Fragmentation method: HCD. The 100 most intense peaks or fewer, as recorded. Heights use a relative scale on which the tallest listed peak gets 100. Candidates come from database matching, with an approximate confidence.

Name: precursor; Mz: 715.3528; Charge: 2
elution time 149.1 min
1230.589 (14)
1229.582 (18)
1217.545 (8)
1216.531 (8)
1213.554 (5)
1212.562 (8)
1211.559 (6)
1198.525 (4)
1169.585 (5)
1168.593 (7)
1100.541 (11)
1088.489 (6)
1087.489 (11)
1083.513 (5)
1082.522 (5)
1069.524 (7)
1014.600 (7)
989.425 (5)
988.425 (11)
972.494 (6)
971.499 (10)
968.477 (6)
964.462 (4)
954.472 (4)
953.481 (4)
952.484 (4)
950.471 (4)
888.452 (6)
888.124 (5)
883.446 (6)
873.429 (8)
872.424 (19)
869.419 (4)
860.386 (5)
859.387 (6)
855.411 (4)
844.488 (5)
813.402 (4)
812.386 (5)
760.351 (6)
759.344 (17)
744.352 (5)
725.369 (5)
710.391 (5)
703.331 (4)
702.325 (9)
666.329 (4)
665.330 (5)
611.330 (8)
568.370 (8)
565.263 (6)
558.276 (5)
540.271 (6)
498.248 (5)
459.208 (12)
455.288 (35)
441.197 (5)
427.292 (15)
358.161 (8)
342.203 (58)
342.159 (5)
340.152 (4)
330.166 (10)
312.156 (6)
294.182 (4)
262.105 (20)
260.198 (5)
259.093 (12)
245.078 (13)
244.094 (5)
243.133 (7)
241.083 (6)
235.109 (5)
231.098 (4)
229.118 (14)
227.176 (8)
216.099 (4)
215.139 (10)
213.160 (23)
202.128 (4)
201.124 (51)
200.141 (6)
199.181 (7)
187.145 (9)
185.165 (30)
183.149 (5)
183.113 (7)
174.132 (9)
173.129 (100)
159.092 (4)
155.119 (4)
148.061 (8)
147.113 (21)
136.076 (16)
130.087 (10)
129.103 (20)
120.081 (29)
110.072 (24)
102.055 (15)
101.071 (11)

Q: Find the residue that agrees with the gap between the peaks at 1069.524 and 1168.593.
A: The observed gap, 99.069, agrees with the residue mass of valine (V), 99.068.

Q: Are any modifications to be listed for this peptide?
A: No.

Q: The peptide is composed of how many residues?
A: The peptide is 13 residues long.

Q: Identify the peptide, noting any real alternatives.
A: TVEEVLGHFGVNE - 0.99

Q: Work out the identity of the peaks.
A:
m/z 102.055: imm(E)
m/z 110.072: imm(H)
m/z 120.081: imm(F)
m/z 148.061: y1
m/z 173.129: a2
m/z 174.132: a2 isotope
m/z 183.113: b2-H2O
m/z 185.165: VL-CO internal
m/z 201.124: b2
m/z 202.128: b2 isotope
m/z 213.160: VL internal
m/z 229.118: VE internal
m/z 231.098: EE-CO internal
m/z 241.083: EE-H2O internal
m/z 244.094: y2-H2O
m/z 245.078: y2-NH3
m/z 259.093: EE internal
m/z 262.105: y2
m/z 312.156: b3-H2O
m/z 330.166: b3
m/z 340.152: VEE-H2O internal
m/z 342.159: GHF internal
m/z 342.203: EVL internal
m/z 358.161: VEE internal
m/z 441.197: b4-H2O
m/z 459.208: b4
m/z 540.271: b5-H2O
m/z 558.276: b5
m/z 565.263: y5
m/z 702.325: y6
m/z 703.331: y6 isotope
m/z 759.344: y7
m/z 760.351: y7 isotope
m/z 855.411: y8-NH3
m/z 872.424: y8
m/z 873.429: y8 isotope
m/z 954.472: y9-NH3
m/z 971.499: y9
m/z 1069.524: b10
m/z 1082.522: y10-H2O
m/z 1083.513: y10-NH3
m/z 1100.541: y10
m/z 1168.593: b11
m/z 1211.559: y11-H2O
m/z 1212.562: y11-NH3
m/z 1229.582: y11
m/z 1230.589: y11 isotope

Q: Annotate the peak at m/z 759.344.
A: What appears at m/z 759.344 is y7, namely the last 7 residues (GHFGVNE), charge 1+.